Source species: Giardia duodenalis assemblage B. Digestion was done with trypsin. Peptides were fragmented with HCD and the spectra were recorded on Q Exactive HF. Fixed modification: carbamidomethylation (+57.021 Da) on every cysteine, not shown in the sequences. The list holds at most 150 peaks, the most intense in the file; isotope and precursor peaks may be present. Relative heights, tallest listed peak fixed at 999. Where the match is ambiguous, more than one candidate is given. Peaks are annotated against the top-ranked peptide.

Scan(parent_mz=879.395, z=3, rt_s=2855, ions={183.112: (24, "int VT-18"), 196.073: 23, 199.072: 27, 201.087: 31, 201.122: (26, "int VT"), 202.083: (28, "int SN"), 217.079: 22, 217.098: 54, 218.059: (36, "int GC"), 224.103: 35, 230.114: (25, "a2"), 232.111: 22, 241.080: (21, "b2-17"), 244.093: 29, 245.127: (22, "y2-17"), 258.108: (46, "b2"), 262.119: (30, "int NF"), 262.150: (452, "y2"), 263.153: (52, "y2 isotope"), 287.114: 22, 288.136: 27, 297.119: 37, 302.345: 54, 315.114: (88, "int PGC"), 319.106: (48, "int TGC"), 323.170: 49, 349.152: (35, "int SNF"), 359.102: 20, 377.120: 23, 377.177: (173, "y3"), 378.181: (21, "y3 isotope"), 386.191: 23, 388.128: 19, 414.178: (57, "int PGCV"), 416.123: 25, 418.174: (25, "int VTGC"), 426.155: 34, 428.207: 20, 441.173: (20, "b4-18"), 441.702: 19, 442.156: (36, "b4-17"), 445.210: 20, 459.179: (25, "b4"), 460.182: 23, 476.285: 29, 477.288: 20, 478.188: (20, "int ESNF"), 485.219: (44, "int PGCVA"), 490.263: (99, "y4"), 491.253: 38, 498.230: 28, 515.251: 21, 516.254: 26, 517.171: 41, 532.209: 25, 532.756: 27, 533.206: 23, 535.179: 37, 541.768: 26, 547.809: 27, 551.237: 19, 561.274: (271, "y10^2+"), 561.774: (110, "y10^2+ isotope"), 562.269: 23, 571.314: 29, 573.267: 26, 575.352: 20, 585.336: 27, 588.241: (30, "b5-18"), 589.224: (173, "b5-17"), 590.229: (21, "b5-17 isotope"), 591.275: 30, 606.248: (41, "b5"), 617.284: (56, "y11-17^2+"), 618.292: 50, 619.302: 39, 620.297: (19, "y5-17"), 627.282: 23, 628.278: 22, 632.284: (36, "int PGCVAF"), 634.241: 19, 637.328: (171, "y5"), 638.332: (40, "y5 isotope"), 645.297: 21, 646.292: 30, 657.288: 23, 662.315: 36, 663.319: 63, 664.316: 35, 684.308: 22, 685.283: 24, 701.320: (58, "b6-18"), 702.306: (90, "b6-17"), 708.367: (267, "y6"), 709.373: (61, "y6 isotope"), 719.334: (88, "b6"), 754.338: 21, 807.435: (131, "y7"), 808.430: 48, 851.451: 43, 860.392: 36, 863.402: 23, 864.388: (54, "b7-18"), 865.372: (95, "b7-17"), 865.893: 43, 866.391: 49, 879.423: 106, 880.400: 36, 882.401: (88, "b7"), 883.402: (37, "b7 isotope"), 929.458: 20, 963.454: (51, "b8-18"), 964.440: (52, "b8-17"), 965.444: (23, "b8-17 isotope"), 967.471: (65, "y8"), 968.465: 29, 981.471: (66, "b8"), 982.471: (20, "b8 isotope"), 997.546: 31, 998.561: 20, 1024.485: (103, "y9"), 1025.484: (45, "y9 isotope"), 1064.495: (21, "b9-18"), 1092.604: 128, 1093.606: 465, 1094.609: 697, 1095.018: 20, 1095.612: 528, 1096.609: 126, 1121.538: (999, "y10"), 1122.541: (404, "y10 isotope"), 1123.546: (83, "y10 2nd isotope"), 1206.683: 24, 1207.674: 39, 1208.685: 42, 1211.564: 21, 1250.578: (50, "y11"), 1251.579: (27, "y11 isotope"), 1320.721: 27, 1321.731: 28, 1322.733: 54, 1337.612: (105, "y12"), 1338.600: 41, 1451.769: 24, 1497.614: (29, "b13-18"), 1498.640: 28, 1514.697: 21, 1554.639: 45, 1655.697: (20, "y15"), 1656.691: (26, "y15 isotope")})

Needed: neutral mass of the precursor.
Subtract 1.00728 from the m/z and multiply the result by 3: 2635.163 Da.

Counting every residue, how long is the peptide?
It has 23 residues.

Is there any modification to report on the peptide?
None.

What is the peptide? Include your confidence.
QESNFLYVTGCSEPGCVAFIDSR
Match confidence: confident, 99%